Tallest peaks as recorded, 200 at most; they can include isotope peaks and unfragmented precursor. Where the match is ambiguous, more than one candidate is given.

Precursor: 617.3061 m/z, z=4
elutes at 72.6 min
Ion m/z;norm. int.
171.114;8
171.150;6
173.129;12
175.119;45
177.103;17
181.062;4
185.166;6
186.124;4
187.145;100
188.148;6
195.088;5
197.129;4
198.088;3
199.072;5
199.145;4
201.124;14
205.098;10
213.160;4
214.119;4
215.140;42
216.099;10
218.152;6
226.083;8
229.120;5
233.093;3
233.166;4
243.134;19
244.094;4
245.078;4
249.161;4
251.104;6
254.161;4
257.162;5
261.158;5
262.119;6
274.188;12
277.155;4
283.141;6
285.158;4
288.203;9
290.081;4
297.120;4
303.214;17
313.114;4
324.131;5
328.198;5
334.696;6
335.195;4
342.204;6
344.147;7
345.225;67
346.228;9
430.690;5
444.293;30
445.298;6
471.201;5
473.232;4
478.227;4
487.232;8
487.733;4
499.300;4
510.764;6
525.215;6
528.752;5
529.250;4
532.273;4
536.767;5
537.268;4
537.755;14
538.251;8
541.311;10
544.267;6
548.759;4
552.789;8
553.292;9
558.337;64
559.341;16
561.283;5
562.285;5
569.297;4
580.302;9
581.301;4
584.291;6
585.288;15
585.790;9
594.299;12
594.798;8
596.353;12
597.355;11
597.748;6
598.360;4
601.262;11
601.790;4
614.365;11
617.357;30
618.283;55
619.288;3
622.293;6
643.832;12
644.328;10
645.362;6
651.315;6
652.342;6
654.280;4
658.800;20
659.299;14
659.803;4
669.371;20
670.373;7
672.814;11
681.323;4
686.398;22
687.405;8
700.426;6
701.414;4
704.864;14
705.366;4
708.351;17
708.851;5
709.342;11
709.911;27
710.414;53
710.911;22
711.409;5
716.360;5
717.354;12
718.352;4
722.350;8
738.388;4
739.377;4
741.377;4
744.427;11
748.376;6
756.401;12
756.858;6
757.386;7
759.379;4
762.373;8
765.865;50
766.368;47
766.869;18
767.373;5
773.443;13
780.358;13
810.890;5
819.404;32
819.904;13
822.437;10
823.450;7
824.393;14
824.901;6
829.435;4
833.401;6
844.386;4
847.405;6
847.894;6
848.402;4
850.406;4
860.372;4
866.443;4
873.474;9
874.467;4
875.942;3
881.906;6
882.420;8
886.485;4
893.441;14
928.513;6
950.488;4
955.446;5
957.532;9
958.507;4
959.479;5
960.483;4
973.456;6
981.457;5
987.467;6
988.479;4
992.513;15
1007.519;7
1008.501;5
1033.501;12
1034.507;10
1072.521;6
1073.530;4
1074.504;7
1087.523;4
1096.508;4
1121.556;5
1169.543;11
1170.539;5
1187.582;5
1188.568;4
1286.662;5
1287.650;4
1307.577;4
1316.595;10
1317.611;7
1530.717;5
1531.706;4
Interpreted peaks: 175.119 = y1, 274.188 = y2, 345.225 = y3, 444.293 = y4, 558.337 = y5, 686.398 = y6, 215.140 = b2, 850.406 = b7, 987.467 = b8, 1074.504 = b9, 537.755 = b9++, 1187.582 = b10, 594.299 = b10++, 1286.662 = b11, 643.832 = b11++, 708.351 = b12++, 1530.717 = b13, 765.865 = b13++, 847.405 = b14++, 257.162 = y2-NH3, 328.198 = y3-NH3, 541.311 = y5-NH3, 669.371 = y6-NH3, 756.401 = y7-NH3, 1033.501 = y9-H2O, 197.129 = b2-H2O, 532.273 = b5-H2O, 528.752 = b9-H2O++, 585.288 = b10-H2O++, 756.858 = b13-H2O++, 881.906 = b15-H2O++, 187.145 = a2, 959.479 = a8, 171.114 = internal VA, 173.129 = internal SL-CO, 185.166 = internal LV-CO, 186.124 = internal NV-CO, 198.088 = internal SQ-H2O, 201.124 = internal SL, 213.160 = internal LV, 214.119 = internal NV, 216.099 = internal SQ, 229.120 = internal VE, 233.093 = internal YS-H2O, 233.166 = internal LF-CO, 245.078 = internal ED, 251.104 = internal YS, 261.158 = internal LF, 285.158 = internal NVA, 342.204 = internal LVE, 344.147 = internal VED, 188.148 = a2 isotope, 346.228 = y3 isotope, 445.298 = y4 isotope, 529.250 = b9-H2O++ isotope, 538.251 = b9++ isotope, 559.341 = y5 isotope, 585.790 = b10-H2O++ isotope, 594.798 = b10++ isotope, 644.328 = b11++ isotope, 670.373 = y6-NH3 isotope, 687.405 = y6 isotope, 708.851 = b12++ isotope, 766.368 = b13++ isotope, 766.869 = b13++ 2nd isotope, 767.373 = b13++ 3rd isotope, 960.483 = a8 isotope, 988.479 = b8 isotope, 1034.507 = y9-H2O isotope
Call: TLFSTHYHSLVEDYSQNVAVR
Est. probability: 99%
Elemental formula: C110H164N30O35 | Monoisotopic mass: 2465.1975 Da | Cleavages seen: 15 of 20 | From protein: DNA mismatch repair protein Msh6 (MSH6, P52701) | Measured neutral mass: 2465.195 Da | Order not fixed by the main ion series: T1-L2, F3-Y7

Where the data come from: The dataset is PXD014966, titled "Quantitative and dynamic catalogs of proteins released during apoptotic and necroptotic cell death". This one is from Homo sapiens. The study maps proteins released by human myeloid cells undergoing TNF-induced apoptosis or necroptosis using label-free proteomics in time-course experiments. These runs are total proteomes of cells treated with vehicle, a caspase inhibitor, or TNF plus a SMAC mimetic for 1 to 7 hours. The protease used was trypsin. Spectra were acquired by HCD fragmentation.